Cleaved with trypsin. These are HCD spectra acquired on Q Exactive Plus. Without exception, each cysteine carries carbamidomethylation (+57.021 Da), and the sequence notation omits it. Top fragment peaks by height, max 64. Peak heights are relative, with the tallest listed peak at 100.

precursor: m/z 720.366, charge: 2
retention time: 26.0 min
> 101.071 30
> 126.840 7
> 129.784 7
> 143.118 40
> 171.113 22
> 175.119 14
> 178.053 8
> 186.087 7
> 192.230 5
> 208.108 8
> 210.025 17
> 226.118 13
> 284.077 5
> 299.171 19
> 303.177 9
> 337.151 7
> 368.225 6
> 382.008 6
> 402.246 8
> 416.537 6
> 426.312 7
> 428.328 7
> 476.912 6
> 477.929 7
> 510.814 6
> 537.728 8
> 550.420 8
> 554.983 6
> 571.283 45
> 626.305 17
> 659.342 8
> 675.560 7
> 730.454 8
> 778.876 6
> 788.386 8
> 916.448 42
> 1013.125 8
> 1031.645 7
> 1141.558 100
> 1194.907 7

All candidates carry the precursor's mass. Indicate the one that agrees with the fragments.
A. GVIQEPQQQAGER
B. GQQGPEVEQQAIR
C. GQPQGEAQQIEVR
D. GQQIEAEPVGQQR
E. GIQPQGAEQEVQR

Result: E, GIQPQGAEQEVQR. Matched ions (b and y): 1 for A, 2 for B, 2 for C, 3 for D and 10 for E.

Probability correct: 99%
Ions assigned:
ion	m/z
imm. Q	101.071
a2	143.118
b2	171.113
y1	175.119
int. QG	186.087
int. QP	226.118
b3	299.171
y2	303.177
y3	402.246
y10++	571.283
y11-H2O++	626.305
y5	659.342
y6	788.386
y8	916.448
y10	1141.558